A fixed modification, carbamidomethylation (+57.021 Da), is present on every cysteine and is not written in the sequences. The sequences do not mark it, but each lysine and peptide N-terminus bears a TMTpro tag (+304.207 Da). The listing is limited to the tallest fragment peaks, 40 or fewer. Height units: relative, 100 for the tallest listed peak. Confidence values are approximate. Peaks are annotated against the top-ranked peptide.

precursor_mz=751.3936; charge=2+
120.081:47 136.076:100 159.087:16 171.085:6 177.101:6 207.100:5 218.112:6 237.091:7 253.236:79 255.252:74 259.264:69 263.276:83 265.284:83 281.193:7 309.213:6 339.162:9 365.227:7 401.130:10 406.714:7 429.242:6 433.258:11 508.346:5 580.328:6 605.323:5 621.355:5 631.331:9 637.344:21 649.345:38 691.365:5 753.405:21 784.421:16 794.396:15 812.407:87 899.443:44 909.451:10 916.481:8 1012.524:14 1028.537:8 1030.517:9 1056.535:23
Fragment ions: 120.081 = imm(F), 899.443 = b6, 637.344 = b4, 784.421 = b5, 1012.524 = b7, 580.328 = b3
Rank 1: STSGFDIINML
Posterior probability: 65%
Close rivals: none found
Observed mass: 1500.773 Da

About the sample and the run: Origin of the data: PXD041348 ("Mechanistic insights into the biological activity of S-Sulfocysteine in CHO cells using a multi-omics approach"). Organism(s): Cricetulus griseus. Sample details: run type: fraction series; strain: CHO-K1 GS; material: cells; extract: tryptic peptides, high pH reversed-phase fraction; fraction: fraction 3. The peptides result from digestion with trypsin. Spectra were acquired on timsTOF Pro.